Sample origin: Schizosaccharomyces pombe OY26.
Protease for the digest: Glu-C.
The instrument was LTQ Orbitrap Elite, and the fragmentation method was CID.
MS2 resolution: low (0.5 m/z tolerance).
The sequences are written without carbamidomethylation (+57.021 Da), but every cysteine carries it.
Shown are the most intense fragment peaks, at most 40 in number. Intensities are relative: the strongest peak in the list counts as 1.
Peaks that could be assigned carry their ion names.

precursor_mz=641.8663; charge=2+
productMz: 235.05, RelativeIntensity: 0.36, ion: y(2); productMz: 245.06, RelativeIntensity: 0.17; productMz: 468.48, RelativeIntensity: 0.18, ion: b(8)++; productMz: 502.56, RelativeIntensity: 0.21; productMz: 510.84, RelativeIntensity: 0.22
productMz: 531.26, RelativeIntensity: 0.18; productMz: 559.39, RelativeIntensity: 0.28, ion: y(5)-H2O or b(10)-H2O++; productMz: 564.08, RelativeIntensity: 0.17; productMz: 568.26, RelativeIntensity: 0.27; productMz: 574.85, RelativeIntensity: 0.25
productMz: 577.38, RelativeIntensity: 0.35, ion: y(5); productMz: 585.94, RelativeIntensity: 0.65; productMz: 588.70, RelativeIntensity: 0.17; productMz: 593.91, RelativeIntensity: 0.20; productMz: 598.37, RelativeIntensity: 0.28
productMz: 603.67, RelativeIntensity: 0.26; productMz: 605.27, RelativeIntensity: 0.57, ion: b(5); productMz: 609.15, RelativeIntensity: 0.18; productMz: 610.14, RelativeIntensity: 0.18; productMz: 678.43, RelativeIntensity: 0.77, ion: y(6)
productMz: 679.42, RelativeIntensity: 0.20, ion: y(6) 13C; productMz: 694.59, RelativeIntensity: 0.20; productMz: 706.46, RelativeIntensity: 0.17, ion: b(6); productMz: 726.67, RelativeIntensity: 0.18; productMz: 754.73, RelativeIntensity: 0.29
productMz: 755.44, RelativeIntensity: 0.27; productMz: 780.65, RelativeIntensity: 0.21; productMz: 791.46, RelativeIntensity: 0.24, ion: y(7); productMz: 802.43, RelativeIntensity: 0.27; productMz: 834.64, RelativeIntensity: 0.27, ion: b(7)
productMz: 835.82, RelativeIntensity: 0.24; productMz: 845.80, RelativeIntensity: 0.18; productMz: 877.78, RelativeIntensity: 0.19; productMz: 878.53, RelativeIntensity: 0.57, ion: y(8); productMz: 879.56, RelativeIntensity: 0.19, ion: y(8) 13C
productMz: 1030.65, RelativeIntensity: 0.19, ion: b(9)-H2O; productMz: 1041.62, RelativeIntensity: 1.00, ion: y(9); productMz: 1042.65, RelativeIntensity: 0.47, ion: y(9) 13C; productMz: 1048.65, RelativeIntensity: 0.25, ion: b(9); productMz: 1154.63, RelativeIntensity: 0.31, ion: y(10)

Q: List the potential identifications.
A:
#1 KIYSITKTISE, 0.99

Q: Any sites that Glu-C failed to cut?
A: The peptide contains none.

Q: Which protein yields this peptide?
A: Phosphoglucomutase (SPBC32F12.10, O74374), residues 142 to 152.